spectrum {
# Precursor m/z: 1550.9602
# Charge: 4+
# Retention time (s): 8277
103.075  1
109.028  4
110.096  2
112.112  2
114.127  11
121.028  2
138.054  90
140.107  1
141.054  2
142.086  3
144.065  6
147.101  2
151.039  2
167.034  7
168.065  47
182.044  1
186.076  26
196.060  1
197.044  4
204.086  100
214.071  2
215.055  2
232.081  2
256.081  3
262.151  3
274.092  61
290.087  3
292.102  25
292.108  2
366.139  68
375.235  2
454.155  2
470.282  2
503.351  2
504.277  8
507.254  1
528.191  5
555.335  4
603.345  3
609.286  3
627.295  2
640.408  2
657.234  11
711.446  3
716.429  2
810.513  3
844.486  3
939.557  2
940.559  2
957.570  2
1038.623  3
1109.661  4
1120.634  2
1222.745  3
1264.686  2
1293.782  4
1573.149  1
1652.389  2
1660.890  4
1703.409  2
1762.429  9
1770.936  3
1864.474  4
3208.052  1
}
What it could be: {"(tmtpro)-VVHAVEVALATFNAESNGSYLQLVEISR, glycosylated (about 2880 Da of glycan, composition uncertain)": "fairly high"}
Precursor neutral mass: 6199.812 Da
Fragment annotation: HexNAc oxonium at 204.086 | HexNAc fragment oxonium at 138.054 | HexHexNAc oxonium at 366.139 | HexNAc-2H2O oxonium at 168.065 | HexNAc-H2O oxonium at 186.076 | Y1++ at 1762.429 | y4 at 504.277 | HexNAc fragment oxonium at 144.065 | Hex2HexNAc oxonium at 528.191 | b8++ at 555.335 | Y0++ at 1660.890 | b10 at 1293.782 | b8 at 1109.661 | b9 at 1222.745 | b4 at 711.446 | b5 at 810.513 | b7 at 1038.623 | y5 at 603.345 | y2 at 262.151 | y7 at 844.486 | y11 at 1264.686 | y3 at 375.235 | y8 at 957.570 | b2 at 503.351 | y9 at 1120.634 | b3 at 640.408 | b6++ at 470.282 | b6 at 939.557 | y6 at 716.429

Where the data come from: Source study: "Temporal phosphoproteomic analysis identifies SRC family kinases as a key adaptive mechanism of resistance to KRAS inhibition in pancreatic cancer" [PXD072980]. The specimen is from Homo sapiens. Recorded for this sample: strain: SW1990; material: pancreatic cancer cells. Protease used: trypsin. Fragment spectra were generated by HCD and measured on Orbitrap Exploris 480.